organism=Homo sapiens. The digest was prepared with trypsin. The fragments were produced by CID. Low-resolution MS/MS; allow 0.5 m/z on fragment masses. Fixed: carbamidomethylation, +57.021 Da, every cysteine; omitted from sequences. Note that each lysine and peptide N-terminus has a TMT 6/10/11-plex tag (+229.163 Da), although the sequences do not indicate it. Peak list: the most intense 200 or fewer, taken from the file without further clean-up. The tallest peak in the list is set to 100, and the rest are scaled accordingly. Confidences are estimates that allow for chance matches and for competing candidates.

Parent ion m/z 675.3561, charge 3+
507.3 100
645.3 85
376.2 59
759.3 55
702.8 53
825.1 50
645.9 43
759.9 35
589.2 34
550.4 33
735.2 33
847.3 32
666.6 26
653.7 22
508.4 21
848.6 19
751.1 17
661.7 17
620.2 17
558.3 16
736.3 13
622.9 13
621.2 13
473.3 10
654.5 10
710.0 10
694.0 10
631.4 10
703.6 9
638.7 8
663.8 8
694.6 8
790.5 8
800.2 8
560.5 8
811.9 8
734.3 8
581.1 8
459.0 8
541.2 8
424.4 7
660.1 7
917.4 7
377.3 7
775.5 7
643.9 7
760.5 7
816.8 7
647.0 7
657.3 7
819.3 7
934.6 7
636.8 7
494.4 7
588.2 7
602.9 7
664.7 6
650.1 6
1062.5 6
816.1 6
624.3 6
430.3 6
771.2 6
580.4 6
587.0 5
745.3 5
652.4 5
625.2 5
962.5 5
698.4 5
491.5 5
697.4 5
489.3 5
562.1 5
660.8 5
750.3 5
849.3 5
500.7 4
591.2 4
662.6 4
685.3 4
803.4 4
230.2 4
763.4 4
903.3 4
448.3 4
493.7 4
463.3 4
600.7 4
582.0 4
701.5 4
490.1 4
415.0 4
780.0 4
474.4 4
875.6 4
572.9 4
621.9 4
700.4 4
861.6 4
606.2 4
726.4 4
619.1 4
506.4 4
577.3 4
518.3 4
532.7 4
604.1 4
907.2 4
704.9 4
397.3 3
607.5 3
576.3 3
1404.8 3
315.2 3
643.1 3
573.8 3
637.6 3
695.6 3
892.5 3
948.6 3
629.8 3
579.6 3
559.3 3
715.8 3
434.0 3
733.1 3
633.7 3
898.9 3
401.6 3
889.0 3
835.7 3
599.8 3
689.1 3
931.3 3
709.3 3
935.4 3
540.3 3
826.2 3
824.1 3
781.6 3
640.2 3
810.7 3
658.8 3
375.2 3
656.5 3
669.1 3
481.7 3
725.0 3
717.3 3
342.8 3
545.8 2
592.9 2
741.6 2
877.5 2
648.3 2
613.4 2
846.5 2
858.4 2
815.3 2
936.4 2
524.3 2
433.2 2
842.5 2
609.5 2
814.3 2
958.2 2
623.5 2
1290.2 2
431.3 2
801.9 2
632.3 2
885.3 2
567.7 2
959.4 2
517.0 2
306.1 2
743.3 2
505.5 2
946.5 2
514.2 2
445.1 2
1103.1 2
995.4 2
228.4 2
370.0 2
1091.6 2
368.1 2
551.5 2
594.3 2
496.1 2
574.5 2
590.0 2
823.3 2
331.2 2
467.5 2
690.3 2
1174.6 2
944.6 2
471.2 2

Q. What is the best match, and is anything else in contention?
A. ESCQISQNLDIMK
Reliability: 0.99

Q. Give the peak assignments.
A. 376.2: y1, 377.3: y1+i, 473.3: y6-17^2 or y6-18^2, 507.3: y2, 508.4: y2+i, 589.2: y8^2 or b8^2, 606.2: b3, 620.2: y3, 645.3: b9^2, 645.9: y9^2, 694.0: b10-18^2, 702.8: b10^2, 710.0: y10^2, 734.3: b4, 735.2: y4, 736.3: y4+i, 759.3: b11^2, 825.1: b12^2, 847.3: b5, 962.5: y6, 1062.5: b7

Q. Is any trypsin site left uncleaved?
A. None.